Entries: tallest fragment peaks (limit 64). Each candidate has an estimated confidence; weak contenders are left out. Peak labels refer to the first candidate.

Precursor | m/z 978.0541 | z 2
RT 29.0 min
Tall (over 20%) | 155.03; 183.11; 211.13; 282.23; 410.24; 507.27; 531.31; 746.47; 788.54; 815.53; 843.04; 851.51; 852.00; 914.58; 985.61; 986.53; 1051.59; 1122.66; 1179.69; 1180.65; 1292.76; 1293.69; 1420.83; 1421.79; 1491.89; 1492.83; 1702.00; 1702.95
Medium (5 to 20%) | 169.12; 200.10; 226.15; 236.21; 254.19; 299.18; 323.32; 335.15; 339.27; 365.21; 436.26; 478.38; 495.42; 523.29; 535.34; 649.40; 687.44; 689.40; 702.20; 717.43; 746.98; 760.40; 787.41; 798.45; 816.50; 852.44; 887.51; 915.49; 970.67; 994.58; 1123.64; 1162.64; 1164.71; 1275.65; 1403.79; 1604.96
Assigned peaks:
ion	m/z
b2	155.03
a3	226.15
b3-H2O	236.21
b3	254.19
a4	323.32
y3	335.15
a5	436.26
a6	507.27
y5	531.31
b6	535.34
y6	687.44
y14++	746.47
y7-NH3	798.45
y7	815.53
y16++	851.51
y8	914.58
y8 iso1	915.49
b10	970.67
y9	985.61
y9 iso1	986.53
y10	1122.66
y11-NH3	1162.64
y11	1179.69
y11 iso1	1180.65
y12-NH3	1275.65
y12	1292.76
y12 iso1	1293.69
y13-NH3	1403.79
y13	1420.83
y13 iso1	1421.79
y14	1491.89
y14 iso1	1492.83
y15	1604.96
y16	1702.00
y16 iso1	1702.95
Possible sequences:
#1 GPVPLAQLGHAVQRPVGMK, probability 99%
Calculated monoisotopic mass: 1954.0935 Da
Mass error: +0.1 ppm
Species: Chlamydomonas reinhardtii
Observed mass: 1954.094 Da
Order not shown by the fragments: G1-P2, P15-V16, G17-K19

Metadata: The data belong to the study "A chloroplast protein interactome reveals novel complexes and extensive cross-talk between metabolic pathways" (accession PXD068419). The origin of the sample is Chlamydomonas reinhardtii. Conditions of this sample: material: cells; genotype: expressing Venus-3xFLAG-tagged chloroplast protein; treatment: anti-FLAG affinity purification; medium: TP medium, air bubbling, 150 umol photons m-2 s-1 light; extract: FLAG pull-down eluate, in-gel tryptic digest. Digestion was done with trypsin. Instrument | Orbitrap Fusion Lumos. Fragment tolerance: 0.5 m/z.